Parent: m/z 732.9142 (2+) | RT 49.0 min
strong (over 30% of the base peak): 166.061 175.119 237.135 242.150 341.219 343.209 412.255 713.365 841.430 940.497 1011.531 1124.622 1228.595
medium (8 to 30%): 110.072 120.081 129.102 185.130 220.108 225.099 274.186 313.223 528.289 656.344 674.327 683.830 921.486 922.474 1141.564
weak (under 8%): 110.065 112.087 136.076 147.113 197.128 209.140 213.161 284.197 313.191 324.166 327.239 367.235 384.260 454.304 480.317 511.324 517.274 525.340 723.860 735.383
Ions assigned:
112.087,immonium R-17
175.119,y1
185.130,int. AL
213.161,int. LV
242.150,b3
284.197,int. ALV
313.223,a4
341.219,b4
343.209,y3
412.255,int. IAVQ
454.304,b5
525.340,b6
528.289,y5
656.344,y6
713.365,y7
841.430,y8
940.497,y9
1011.531,y10
1124.622,y11
Interpretation: GALVIAVQGQGQPAR [90%]
Formula: C63H109N21O19
Mass error: -4.8 ppm
Bonds covered: 10 of 14
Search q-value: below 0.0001
From protein: Mucoidy inhibitor MuiA family protein (Pden_2776, A1B5R6)
Order not shown by the fragments: G1-L3, G11-Q12, P13-A14

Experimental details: Species of origin: Paracoccus denitrificans PD1222. Mid-exponential cells in minimal medium with succinate or glycolate; SDS lysis with heat and sonication, TCEP reduction, iodoacetamide alkylation, SP3 cleanup, trypsin digestion, C18 desalting; LC-MS/MS on Q Exactive. Sample details: strain: PD1222; material: cells; time: mid-exponential phase; extract: SDS lysate, tryptic peptides (SP3). Protein cleavage by trypsin. The peptides were measured on Q Exactive.